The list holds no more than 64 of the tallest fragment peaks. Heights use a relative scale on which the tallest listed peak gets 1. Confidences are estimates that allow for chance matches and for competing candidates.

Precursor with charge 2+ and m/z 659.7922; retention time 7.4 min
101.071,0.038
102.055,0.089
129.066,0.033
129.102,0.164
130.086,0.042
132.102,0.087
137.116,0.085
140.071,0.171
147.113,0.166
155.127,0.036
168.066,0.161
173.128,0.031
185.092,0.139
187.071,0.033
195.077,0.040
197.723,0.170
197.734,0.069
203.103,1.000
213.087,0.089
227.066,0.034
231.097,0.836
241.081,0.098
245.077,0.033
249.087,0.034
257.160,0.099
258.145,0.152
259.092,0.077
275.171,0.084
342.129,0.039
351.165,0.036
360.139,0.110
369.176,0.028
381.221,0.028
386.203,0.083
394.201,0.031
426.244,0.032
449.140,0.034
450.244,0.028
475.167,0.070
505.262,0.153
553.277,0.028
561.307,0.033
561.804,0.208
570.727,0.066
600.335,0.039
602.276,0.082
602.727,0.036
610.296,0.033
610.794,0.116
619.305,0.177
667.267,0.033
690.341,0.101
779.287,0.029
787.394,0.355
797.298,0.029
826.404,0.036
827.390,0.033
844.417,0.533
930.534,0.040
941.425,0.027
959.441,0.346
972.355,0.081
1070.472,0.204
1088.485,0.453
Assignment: TEEDGPANTEQK
Probability correct: 0.99
PTMs: none
Precursor error: +1.1 ppm
Protein: Zinc finger and SCAN domain-containing protein 18 (ZSCAN18, Q8TBC5)
Residues: 204-215
Measured neutral mass: 1317.570 Da
Residues whose order the peaks leave open: T1-E2, T9-E10
Ion assignments: y1 147.113 | y2 275.171 | y4 505.262 | y5 619.305 | y6 690.341 | y7 787.394 | y7++ 394.201 | y8 844.417 | y9 959.441 | y10 1088.485 | b2 231.097 | b3 360.139 | b4 475.167 | y1-H2O 129.102 | y1-NH3 130.086 | y2-H2O 257.160 | y2-NH3 258.145 | y3-H2O 386.203 | y5-NH3 602.276 | y8-H2O 826.404 | y8-NH3 827.390 | y9-H2O 941.425 | y10-H2O 1070.472 | b2-H2O 213.087 | b3-H2O 342.129 | b8-NH3 797.298 | a2 203.103 | internal ED-H2O 227.066 | internal EE-H2O 241.081 | internal ED 245.077 | internal EE 259.092 | immonium Q 101.071 | immonium E 102.055

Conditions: Source organism: Homo sapiens. Conditions of this sample: strain: HEK293; material: cells; extract: total proteome; method: SILAC labelling; fraction: 04. Digestion protease: trypsin. Fragmentation was carried out by HCD.